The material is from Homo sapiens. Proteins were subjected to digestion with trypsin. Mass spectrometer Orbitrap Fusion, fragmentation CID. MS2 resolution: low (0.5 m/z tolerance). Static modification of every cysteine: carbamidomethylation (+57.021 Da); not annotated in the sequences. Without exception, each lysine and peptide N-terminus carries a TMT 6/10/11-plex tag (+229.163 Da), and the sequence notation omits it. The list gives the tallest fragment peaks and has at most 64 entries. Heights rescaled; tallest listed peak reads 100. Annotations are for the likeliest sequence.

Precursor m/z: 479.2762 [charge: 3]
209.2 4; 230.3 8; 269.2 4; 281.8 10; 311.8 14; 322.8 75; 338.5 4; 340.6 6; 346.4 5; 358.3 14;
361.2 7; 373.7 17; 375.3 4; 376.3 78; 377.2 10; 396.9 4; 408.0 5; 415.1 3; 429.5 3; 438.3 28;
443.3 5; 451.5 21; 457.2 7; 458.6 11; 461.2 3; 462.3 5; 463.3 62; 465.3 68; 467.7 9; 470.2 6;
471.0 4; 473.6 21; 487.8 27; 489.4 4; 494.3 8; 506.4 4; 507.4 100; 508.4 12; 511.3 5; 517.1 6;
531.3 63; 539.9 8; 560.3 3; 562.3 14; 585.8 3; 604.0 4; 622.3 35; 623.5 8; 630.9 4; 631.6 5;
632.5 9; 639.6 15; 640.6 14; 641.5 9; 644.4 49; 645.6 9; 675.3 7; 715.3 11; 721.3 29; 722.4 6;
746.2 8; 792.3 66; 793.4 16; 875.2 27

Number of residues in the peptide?
Residue count: 8.

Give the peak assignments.
- b3++, 311.8
- y3++, 322.8
- y4++ or y1-H2O, 358.3
- b4++, 361.2
- y1, 376.3
- y1 isotope, 377.2
- b5++, 396.9
- y5++, 408.0
- b6++, 465.3
- precursor-H2O+++, 473.6
- b2, 494.3
- y2, 507.4
- y2 isotope, 508.4
- b3, 622.3
- b3 isotope, 623.5
- y3, 644.4
- y4, 715.3
- b4, 721.3
- b4 isotope, 722.4
- b5, 792.3
- b5 isotope, 793.4

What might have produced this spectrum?
  TYQVAHMK 99%

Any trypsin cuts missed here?
Missed sites: 0.

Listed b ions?
b2, b3, b4, b5 and b6.